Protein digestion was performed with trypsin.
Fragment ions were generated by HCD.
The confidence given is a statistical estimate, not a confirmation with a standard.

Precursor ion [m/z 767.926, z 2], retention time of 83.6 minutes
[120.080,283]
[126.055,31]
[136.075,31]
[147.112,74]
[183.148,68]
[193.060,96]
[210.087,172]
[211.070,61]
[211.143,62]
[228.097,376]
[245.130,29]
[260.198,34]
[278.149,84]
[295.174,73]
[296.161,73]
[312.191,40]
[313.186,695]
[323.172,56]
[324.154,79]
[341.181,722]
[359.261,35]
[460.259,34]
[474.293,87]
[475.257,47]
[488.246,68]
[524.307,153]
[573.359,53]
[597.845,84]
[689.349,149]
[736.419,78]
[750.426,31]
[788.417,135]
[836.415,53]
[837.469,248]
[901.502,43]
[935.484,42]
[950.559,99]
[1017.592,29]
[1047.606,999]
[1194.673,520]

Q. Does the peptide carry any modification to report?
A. Reportable modification: yes; acetylation on the N-terminus.

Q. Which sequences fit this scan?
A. {"[Acetyl]-QGIFPITYVDVIK": "very strong, 99%"}

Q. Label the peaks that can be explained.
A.
- 120.080: imm(F)
- 136.075: imm(Y)
- 147.112: y1
- 183.148: internal PI-CO
- 210.087: b2-H2O
- 211.070: b2-NH3
- 211.143: internal PI
- 228.097: b2
- 245.130: internal FP
- 260.198: y2
- 312.191: internal PIT
- 313.186: a3
- 323.172: b3-H2O
- 324.154: b3-NH3
- 341.181: b3
- 359.261: y3
- 474.293: y4
- 475.257: internal PITY
- 488.246: b4
- 524.307: y9(2+)
- 573.359: y5
- 597.845: y10(2+)
- 689.349: internal PITYVD
- 736.419: y6
- 837.469: y7
- 950.559: y8
- 1047.606: y9
- 1194.673: y10

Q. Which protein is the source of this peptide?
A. Sorbin and SH3 domain-containing protein 1 (SORBS1, Q9BX66), residues 915 to 927.